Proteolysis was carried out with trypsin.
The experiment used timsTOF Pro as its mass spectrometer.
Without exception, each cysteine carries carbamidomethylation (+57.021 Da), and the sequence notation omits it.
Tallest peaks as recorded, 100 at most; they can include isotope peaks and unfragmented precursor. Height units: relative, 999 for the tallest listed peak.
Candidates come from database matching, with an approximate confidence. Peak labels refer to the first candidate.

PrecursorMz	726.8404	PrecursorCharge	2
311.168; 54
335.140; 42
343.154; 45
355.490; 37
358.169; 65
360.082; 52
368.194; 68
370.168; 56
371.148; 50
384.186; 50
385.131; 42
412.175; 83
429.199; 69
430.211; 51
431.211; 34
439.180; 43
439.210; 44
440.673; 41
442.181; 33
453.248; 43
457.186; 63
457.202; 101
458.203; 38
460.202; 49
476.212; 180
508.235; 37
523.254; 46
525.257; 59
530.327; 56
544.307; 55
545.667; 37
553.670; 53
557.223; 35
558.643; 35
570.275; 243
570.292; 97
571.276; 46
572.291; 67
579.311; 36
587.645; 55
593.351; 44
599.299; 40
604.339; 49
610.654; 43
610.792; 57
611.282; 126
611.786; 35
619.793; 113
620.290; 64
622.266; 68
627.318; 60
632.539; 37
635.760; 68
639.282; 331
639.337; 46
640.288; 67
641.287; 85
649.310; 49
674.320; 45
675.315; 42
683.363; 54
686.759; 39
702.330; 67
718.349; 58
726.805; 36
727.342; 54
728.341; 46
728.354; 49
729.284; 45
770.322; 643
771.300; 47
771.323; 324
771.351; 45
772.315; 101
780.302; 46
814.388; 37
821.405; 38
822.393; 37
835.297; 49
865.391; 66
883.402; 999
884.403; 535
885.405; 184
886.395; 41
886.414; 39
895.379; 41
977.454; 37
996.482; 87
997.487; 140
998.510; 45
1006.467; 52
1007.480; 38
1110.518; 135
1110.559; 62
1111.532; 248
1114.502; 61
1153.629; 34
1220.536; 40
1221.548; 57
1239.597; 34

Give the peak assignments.
y_3+ +WDR at 476.212, y_4+ +Y at 639.282, y_5+ +M at 770.322, y_6+ +L at 883.402, y_7+ +I at 996.482, y_8+ +N at 1110.559, y_9++ +Q at 619.793, b_3+ +DVQ at 343.154, b_4+ +N at 457.202, b_5+ +I at 570.292, b_6+ +L at 683.363, b_8+ +MY at 977.454, y_4-NH3+ at 622.266, y_6-H2O+ at 865.391, y_9-NH3+ at 1221.548, y_9-H2O++ at 610.792, y_9-NH3++ at 611.282, precursor-NH3++ at 718.349, b_4+ iso1 at 458.203, y_9-NH3++ iso1 at 611.786, y_9++ iso1 at 620.290, y_4+ iso1 at 640.288, y_5+ iso1 at 771.323, y_6+ iso1 at 884.403, y_6+ iso2 at 885.405, y_6+ iso3 at 886.414

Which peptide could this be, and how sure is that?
{"DVQNILMYWDR": "99%"}

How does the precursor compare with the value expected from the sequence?
Error -14.1 ppm vs. calculated m/z 726.8506.

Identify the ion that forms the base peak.
At m/z 883.402: y_6+, corresponding to the last 6 residues (LMYWDR), charge 1+.

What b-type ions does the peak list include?
b3, b4, b5, b6 and b8.

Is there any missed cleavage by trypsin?
None were missed.